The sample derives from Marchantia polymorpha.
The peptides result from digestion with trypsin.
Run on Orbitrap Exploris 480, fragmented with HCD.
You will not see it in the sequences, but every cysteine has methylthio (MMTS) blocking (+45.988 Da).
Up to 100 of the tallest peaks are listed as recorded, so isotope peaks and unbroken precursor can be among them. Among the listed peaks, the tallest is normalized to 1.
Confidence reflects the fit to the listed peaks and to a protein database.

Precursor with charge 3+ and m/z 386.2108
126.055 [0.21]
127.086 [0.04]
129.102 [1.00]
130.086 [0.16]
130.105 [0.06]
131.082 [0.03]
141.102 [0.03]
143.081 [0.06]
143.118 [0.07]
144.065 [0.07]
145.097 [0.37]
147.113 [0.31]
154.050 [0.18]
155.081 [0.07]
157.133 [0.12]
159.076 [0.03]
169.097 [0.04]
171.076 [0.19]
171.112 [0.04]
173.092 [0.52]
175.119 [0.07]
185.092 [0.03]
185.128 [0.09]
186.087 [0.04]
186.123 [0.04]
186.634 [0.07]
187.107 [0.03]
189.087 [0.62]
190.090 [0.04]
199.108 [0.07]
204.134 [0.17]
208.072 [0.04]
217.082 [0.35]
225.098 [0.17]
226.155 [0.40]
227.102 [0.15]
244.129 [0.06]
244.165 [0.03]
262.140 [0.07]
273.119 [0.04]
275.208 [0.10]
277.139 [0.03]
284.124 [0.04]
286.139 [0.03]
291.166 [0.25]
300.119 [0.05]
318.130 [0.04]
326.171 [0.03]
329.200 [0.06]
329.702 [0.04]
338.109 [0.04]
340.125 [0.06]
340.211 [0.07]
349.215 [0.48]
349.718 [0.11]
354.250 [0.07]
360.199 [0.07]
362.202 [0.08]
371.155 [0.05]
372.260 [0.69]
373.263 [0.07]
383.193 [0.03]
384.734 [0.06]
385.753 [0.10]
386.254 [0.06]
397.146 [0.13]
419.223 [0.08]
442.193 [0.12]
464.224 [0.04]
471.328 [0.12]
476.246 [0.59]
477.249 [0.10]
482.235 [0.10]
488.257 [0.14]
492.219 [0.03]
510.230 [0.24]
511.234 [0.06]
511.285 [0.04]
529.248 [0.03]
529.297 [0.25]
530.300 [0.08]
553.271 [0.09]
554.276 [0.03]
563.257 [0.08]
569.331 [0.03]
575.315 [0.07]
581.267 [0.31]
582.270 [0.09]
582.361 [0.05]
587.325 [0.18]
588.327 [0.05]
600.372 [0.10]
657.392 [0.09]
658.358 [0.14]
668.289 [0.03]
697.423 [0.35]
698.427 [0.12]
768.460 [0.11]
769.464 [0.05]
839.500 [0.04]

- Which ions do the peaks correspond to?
  129.102 [y1-H2O+], 130.086 [y1-NH3+], 130.105 [y1-H2O+ 13C], 147.113 [y1+], 186.634 [y3++], 189.087 [a2+], 190.090 [a2+ 13C], 217.082 [b2+], 244.129 [TAA internal], 275.208 [y2+], 300.119 [b3-H2O+], 318.130 [b3+], 326.171 [PEV internal], 340.211 [y6-H2O++], 349.215 [y6++], 349.718 [y6++ 13C], 354.250 [y3-H2O+], 371.155 [b4-H2O+], 372.260 [y3+], 373.263 [y3+ 13C], 442.193 [b5-H2O+], 471.328 [y4+], 582.361 [y5-H2O+], 600.372 [y5+], 668.289 [b7-H2O+], 697.423 [y6+], 698.427 [y6+ 13C], 768.460 [y7+], 769.464 [y7+ 13C], 839.500 [y8+]

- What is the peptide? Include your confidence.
  1) SETAAPEVPKK | 0.99

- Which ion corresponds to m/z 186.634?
  For m/z 186.634, the assignment is y3++: the last 3 residues (PKK), charge 2+.

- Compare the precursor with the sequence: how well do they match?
  Since the calculated m/z is 386.2118, the error works out to -2.6 ppm.